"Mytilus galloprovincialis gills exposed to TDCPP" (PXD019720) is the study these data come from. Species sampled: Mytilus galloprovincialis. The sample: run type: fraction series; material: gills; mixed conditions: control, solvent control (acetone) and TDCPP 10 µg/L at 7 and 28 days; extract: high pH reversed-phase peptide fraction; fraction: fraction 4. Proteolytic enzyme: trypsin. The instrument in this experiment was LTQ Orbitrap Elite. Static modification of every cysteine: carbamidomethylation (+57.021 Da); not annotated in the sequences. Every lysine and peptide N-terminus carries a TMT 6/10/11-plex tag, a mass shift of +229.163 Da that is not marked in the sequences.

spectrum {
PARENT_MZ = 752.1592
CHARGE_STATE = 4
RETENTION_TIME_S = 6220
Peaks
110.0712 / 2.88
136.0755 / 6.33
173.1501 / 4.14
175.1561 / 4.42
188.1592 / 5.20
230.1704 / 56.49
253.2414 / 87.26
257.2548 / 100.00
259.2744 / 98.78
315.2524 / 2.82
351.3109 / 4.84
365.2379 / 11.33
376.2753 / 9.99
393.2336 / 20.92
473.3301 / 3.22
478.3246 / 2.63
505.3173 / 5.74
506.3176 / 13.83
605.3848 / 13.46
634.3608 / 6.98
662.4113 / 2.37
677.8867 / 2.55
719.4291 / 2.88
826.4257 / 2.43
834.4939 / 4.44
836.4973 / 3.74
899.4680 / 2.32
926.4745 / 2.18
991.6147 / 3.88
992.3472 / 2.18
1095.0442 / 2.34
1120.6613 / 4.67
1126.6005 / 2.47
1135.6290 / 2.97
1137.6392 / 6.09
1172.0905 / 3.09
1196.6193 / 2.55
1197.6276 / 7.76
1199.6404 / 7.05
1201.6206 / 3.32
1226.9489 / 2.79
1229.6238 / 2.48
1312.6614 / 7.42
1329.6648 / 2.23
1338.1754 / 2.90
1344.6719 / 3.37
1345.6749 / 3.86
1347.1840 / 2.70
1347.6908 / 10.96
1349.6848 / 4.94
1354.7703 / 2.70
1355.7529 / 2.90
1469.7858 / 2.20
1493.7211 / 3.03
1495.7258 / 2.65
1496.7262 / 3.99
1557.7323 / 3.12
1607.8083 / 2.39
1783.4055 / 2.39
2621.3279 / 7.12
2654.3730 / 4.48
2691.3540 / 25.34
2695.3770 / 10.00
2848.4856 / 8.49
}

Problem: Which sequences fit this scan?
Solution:
1. YLVGGTKDEDDAYEKEEK (confidence 0.99)

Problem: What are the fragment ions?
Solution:
| m/z | ion |
|---|---|
| 136.0755 | Imm-Y |
| 230.1704 | tag ion |
| 365.2379 | a1 |
| 376.2753 | y1 |
| 393.2336 | b1 |
| 478.3246 | a2 |
| 505.3173 | y2 |
| 506.3176 | b2 |
| 605.3848 | b3 |
| 634.3608 | y3 |
| 662.4113 | b4 |
| 677.8867 | y7^2 |
| 719.4291 | b5 |
| 826.4257 | b11^2 |
| 991.6147 | y4 |
| 1120.6613 | y5 |
| 1354.7703 | y7 |
| 1469.7858 | y8 |

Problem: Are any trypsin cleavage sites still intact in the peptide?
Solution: Missed after K7 and K15; count 2.

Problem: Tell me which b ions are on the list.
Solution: b1, b2, b3, b4, b5 and b11.

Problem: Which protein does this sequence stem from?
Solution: Nucleolin (MGAL_10B010794, A0A8B6CDF0), residues 253 to 270.